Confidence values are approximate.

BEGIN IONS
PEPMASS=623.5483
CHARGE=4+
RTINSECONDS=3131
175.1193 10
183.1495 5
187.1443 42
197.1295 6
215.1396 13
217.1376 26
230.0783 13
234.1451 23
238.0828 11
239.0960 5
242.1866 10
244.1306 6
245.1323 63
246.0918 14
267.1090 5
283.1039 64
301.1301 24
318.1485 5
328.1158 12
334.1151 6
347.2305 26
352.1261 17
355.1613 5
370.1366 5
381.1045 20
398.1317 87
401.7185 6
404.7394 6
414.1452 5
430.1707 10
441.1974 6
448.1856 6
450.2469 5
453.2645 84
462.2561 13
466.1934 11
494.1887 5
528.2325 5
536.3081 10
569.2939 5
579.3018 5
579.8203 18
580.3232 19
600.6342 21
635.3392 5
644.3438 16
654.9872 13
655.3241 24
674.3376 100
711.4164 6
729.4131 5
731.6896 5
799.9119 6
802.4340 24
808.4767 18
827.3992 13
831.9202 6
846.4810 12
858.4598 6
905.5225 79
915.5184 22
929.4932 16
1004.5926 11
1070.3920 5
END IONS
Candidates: {"EGNDLYHEM(+15.99)VESGVIKPDDLSK": "99%"}
Molecular formula: C106H167N27O40S | Theoretical neutral mass: 2490.1584 Da | Cleavages seen: 12 of 21 | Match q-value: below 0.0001 | From protein: ATP synthase subunit beta (atpD, A1B8P0) | Species: Paracoccus denitrificans | Precursor neutral mass: 2490.164 Da
What each peak is: 234.1451 -> y2; 347.2305 -> y3; 462.2561 -> y4; 674.3376 -> y6; 802.4340 -> y7; 401.7185 -> y7²⁺; 915.5184 -> y8; 536.3081 -> y10²⁺; 579.8203 -> y11²⁺; 644.3438 -> y12²⁺; 831.9202 -> y15²⁺; 600.6342 -> y16³⁺; 654.9872 -> y17³⁺; 635.3392 -> y12-H2O²⁺; 283.1039 -> b3-H2O; 398.1317 -> b4-H2O; 244.1306 -> int SGV; 328.1158 -> int PDD; 414.1452 -> int HEM(+15.99); 430.1707 -> int YHE; 441.1974 -> int PDDL; 528.2325 -> int PDDLS; 580.3232 -> y11²⁺ 13C; 655.3241 -> y17³⁺ 13C

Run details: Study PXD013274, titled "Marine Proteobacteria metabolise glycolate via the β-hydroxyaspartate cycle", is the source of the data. Species sampled: Paracoccus denitrificans PD1222. Sample conditions: strain: PD1222; material: cells; time: mid-exponential phase; extract: SDS lysate, tryptic peptides (SP3). The proteins were cleaved with trypsin. Mass spectrometer used: Q Exactive.